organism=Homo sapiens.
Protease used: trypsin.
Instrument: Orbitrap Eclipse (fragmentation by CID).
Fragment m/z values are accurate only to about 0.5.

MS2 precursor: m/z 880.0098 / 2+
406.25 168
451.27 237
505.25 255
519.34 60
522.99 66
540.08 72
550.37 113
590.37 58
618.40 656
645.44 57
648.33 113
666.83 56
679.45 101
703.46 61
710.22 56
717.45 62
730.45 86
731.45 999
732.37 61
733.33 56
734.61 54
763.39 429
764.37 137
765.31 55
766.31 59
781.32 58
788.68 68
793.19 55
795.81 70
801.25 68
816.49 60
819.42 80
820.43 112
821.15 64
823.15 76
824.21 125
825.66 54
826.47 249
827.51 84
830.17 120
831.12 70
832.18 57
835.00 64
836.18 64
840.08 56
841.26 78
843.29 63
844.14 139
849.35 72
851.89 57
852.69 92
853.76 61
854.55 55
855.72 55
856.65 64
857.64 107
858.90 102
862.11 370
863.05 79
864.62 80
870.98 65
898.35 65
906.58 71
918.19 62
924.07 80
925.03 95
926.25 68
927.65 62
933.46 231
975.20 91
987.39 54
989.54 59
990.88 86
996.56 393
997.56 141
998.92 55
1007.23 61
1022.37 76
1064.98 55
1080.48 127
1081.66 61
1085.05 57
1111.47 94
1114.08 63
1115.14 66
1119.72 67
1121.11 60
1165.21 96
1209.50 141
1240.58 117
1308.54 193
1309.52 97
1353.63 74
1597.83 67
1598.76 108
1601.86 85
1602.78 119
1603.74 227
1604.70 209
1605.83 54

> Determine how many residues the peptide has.
Residue count: 10.

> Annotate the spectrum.
451.27	y1
550.37	y2
679.45	y3
826.47	y4
996.56	y6
1111.47	y7
1240.58	y8
1353.63	y9
406.25	b1
519.34	b2
648.33	b3
763.39	b4
820.43	b5
933.46	b6
1080.48	b7
1209.50	b8
1308.54	b9
870.98	precursor-H2O++
764.37	b4 M+1
827.51	y4 M+1
997.56	y6 M+1
1081.66	b7 M+1
1309.52	b9 M+1

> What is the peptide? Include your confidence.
{"[+304.2071]-TIEDGIFEVK[+304.2071]": 0.99}

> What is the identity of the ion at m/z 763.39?
It is b4 at m/z 763.39: the first 4 residues (TIED), charge 1+.

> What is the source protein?
Heat shock-related 70 kDa protein 2 (HSPA2, P54652), residues 214 to 223; number of other genes with the same peptide: 1.